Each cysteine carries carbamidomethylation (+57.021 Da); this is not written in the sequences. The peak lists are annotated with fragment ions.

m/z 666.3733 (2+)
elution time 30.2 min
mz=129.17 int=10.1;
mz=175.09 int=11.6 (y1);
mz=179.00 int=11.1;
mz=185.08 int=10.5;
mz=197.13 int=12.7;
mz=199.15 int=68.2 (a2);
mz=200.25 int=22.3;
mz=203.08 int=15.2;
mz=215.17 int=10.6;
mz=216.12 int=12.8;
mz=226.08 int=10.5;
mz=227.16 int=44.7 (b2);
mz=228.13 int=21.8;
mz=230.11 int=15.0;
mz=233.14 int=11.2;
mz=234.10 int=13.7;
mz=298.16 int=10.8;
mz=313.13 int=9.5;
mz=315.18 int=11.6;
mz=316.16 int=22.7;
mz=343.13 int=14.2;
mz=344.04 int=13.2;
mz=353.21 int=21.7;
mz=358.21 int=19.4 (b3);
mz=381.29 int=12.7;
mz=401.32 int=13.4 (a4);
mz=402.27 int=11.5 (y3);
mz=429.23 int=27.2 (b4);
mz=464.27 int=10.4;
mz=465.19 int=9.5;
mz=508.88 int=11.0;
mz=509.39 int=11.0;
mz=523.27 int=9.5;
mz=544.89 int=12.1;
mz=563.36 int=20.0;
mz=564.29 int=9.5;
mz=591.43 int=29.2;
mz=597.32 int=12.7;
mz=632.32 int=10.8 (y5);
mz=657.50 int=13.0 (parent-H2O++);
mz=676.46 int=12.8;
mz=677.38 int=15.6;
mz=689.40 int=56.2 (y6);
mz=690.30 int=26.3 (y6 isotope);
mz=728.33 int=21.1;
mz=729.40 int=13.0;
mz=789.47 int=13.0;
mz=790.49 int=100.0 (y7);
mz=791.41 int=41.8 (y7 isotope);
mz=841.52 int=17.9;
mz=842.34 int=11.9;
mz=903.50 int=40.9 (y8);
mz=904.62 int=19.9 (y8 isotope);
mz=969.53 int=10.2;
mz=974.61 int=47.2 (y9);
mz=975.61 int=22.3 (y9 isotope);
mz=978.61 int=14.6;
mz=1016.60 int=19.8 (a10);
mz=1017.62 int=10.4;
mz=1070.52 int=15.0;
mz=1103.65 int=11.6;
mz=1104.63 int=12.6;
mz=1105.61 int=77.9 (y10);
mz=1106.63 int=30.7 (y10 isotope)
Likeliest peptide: LIMALTGTENIR
ID confidence: 99%
Formula: C57H102N16O18S; Calculated monoisotopic mass: 1330.7279 Da; Matched intensity: 54%; Source protein: Aspartate--tRNA(Asp/Asn) ligase (aspS, A9A1D2); Residues: 411-422; Stretches of unproven order: T8-E9, N10-I11

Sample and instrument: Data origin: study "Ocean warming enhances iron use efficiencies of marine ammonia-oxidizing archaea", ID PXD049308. In terms of species, the sample is from Nitrosopumilus maritimus SCM1. The sample: strain: SCM1; material: whole cells; medium: trace metal clean medium with 1 mM ammonia. Enzyme: trypsin. Spectra were acquired on Orbitrap Fusion. Fragment m/z values are accurate only to about 0.5.